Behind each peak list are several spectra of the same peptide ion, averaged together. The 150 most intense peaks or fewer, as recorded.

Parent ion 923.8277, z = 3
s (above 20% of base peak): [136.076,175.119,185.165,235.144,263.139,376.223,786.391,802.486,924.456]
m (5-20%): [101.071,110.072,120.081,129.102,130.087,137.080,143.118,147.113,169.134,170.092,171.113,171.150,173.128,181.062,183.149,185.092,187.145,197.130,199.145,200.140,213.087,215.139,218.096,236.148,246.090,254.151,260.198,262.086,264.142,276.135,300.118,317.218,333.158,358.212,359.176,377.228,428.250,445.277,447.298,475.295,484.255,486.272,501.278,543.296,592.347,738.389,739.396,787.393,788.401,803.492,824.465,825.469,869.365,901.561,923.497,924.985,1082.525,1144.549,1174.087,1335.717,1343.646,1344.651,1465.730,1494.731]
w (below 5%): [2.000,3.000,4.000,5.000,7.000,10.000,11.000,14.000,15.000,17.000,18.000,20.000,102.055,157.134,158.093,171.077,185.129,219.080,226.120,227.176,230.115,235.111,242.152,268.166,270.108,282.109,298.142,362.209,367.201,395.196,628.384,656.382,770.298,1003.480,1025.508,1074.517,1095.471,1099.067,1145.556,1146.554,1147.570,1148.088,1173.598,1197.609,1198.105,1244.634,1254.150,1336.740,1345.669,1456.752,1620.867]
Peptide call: YVLVVTSTTGQGDLPDSIVPLFQGIK + a sodium ion in place of a proton (+21.982 Da) (site open) (99%)
From protein: Flavodoxin YqcA (yqcA, P65367)
Location: 51-76
Matched peaks:
* 101.07 = Imm-Q
* 120.08 = Imm-F
* 129.10 = y1-H2O
* 130.09 = y1-NH3
* 136.08 = Imm-Y
* 137.08 = Imm-Y isotope
* 143.12 = int. GI-CO
* 147.11 = y1
* 169.13 = int. VP-CO
* 171.11 = int. GI
* 171.15 = int. VV-CO
* 185.09 = int. PD-CO
* 197.13 = int. VP
* 199.15 = int. VV
* 213.09 = int. PD
* 235.14 = a2
* 236.15 = a2 isotope
* 260.20 = y2
* 263.14 = b2
* 264.14 = b2 isotope
* 276.14 = int. FQ
* 282.11 = int. PDS-H2O
* 300.12 = int. PDS
* 317.22 = y3
* 333.16 = int. FQG
* 358.21 = b3-H2O
* 376.22 = b3
* 377.23 = b3 isotope
* 428.25 = y4-NH3
* 445.28 = y4
* 447.30 = a4
* 475.30 = b4
* 486.27 = int. PLFQ
* 543.30 = int. PLFQG
* 592.35 = y5
* 656.38 = int. PLFQGI
* 802.49 = y7
* 803.49 = y7 isotope
* 901.56 = y8
* 1148.09 = y22 2+
* 1343.65 = b13
* 1344.65 = b13 isotope
* 1345.67 = b13 2nd isotope
* 1456.75 = b14
* 1620.87 = y15

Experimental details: Source species: Escherichia coli. Fragmentation was done with HCD.